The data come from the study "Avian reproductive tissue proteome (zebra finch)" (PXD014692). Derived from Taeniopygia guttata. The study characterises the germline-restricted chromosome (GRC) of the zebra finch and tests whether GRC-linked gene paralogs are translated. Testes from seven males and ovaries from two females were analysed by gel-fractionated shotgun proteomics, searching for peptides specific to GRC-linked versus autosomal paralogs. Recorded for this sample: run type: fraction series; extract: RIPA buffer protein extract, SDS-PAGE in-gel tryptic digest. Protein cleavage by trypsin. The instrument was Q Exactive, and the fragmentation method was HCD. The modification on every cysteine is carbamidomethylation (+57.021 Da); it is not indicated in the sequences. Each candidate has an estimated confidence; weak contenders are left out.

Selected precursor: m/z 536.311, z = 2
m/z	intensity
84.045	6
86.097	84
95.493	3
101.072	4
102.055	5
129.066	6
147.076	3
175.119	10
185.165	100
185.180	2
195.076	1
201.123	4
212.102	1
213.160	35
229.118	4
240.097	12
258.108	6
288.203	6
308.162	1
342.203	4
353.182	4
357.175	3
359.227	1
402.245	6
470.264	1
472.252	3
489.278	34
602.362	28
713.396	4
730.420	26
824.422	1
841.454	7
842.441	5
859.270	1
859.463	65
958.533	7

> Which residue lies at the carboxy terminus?
Arginine, symbol R.

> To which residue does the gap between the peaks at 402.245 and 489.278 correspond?
The peaks are 87.033 apart, matching serine (S) with residue mass 87.032.

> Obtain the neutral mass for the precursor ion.
1070.607 Da, which is the difference m/z − 1.00728 multiplied by 2.

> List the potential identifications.
LVEQLSNLR - 99%

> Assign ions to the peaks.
{"imm(E-H2O)": 84.045, "imm(L/I)": 86.097, "imm(Q)": 101.072, "imm(E)": 102.055, "y_1": 175.119, "a_2": 185.165, "internal LS": 201.123, "b_2": 213.160, "internal VE": 229.118, "internal EQ-H2O": 240.097, "internal EQ": 258.108, "y_2": 288.203, "b_3": 342.203, "internal VEQ": 357.175, "y_3": 402.245, "b_4": 470.264, "y_4-NH3": 472.252, "y_4": 489.278, "y_5": 602.362, "y_6-NH3": 713.396, "y_6": 730.420, "y_7-H2O": 841.454, "y_7-NH3": 842.441, "y_7": 859.463, "y_8": 958.533}

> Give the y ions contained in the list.
y1, y2, y3, y4, y5, y6, y7 and y8.